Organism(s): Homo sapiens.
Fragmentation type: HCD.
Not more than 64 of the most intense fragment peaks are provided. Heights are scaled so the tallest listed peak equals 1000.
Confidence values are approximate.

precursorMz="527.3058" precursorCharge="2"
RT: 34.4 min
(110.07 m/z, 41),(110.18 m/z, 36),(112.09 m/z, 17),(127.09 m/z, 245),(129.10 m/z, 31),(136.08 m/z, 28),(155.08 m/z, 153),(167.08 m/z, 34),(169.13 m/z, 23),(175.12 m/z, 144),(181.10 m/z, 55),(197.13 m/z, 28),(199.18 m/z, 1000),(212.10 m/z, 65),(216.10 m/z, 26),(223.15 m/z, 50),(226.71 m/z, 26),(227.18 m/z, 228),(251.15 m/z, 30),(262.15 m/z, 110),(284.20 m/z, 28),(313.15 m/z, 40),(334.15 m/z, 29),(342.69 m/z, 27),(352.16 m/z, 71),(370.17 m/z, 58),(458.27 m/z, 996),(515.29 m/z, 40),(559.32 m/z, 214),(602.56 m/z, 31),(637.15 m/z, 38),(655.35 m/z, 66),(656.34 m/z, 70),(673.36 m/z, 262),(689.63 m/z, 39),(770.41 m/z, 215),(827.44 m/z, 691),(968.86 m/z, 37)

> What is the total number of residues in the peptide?
Number of residues: 10.

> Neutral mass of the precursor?
The m/z less the proton mass (1.00728), all multiplied by 2, is 1052.597 Da.

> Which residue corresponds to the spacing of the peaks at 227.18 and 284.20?
Gap: 57.02 | Match: glycine (G) | Residue mass: 57.02

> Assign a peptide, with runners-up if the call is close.
  LLGPNTPVSR (99%)

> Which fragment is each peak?
imm(R-NH3) 112.09
internal GP-CO 127.09
internal GP 155.08
internal PV-CO 169.13
y1 175.12
internal PV 197.13
a2 199.18
internal PN 212.10
internal NT 216.10
b2 227.18
y2 262.15
b3 284.20
internal PNT 313.15
internal GPNT 370.17
y4 458.27
y5 559.32
y6-H2O 655.35
y6-NH3 656.34
y6 673.36
y7 770.41
y8 827.44

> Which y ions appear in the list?
y1, y2, y4, y5, y6, y7 and y8.

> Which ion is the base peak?
The peak at m/z 199.18 is assigned to a2, which represents the first 2 residues (LL), charge 1+, minus CO.

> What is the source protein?
Protein CIMAP1C (CIMAP1C, Q8IXM7), residues 166 to 175.

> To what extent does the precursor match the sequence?
Calculated m/z: 527.3062; error: -0.8 ppm.